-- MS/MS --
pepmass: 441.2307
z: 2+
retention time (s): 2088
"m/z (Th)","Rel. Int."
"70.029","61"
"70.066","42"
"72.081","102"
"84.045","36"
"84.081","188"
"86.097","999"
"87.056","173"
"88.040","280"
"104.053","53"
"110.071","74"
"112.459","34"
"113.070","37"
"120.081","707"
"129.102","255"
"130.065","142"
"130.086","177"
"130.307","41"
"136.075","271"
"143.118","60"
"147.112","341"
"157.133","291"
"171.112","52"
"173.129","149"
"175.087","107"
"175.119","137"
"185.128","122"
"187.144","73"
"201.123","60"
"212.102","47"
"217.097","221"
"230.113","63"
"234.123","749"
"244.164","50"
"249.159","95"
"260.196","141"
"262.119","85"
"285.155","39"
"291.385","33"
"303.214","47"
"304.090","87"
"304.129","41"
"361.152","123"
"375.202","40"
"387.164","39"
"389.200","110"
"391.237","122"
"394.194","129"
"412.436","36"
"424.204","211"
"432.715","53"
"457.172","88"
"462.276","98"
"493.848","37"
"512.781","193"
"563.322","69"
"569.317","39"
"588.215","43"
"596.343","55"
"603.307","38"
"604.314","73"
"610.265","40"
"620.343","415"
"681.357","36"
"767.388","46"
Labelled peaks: y1 +K at 147.112, y2 +I at 260.196, y3 +M at 391.237, y4 +A at 462.276, y5 +T at 563.322, y6 +G at 620.343, b2 +NF at 262.119, y1-H2O at 129.102, y1-NH3 at 130.086, y7-H2O^2 at 375.202, a1 at 87.056, a2 at 234.123, parent-NH3^2 at 432.715, GTA-H2O internal at 212.102, GTA internal at 230.113, GTAM internal at 361.152, imm K-NH3 at 84.081, imm L/I at 86.097, imm M at 104.053, imm F at 120.081
First choice: NFGTAMIK 0.99
Modifications: none
Molecular formula: C39H64N10O11S
Intensity explained: 55%
Bonds covered: 6 of 7
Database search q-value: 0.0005
Observed mass: 880.447 Da
Residues whose order the peaks leave open: N1-F2

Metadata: Origin (species): Maribacter sp. MAR_2009_72. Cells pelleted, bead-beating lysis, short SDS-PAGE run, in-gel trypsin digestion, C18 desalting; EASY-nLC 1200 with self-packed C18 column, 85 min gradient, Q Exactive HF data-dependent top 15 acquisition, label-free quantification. Conditions of this sample: strain: MAR_2009_72 (DSM 29384); material: cells; medium: HaHa_100V with 0.3 g/L casamino acids; treatment: galactose; dose: 2 g/L; time: harvest at OD600 0.25. The digestion used trypsin. MS/MS on Q Exactive HF, fragmentation by HCD.